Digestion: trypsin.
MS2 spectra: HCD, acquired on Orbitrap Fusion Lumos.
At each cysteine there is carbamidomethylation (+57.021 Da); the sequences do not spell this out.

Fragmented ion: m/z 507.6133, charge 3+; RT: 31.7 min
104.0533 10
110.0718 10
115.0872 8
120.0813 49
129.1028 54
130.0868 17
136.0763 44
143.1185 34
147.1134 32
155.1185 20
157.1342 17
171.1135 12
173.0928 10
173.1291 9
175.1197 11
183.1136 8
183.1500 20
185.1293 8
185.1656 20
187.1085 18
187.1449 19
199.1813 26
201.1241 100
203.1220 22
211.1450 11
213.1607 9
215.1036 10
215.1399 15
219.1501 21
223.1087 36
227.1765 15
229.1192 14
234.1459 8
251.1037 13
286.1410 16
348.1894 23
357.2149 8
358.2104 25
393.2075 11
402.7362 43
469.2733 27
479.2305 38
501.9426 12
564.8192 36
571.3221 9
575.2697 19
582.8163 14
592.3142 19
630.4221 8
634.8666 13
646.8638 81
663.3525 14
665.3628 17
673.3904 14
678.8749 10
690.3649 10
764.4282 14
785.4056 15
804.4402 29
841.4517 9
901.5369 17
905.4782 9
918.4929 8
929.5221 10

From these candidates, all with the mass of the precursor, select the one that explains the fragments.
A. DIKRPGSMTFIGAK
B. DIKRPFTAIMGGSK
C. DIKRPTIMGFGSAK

(B)
Matched b and y ions stand at 5 for A, 11 for B and 5 for C.

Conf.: very high, 99%
Assigned peaks:
147.11: y1
234.15: y2
348.19: y4
479.23: y5
592.31: y6
663.35: y7
582.82: y11++
646.86: y12++
469.27: y13+++
229.12: b2
357.21: b3
929.52: b8
129.10: y1-H2O
130.09: y1-NH3
201.12: a2
501.94: precursor-NH3+++
104.05: M immonium
120.08: F immonium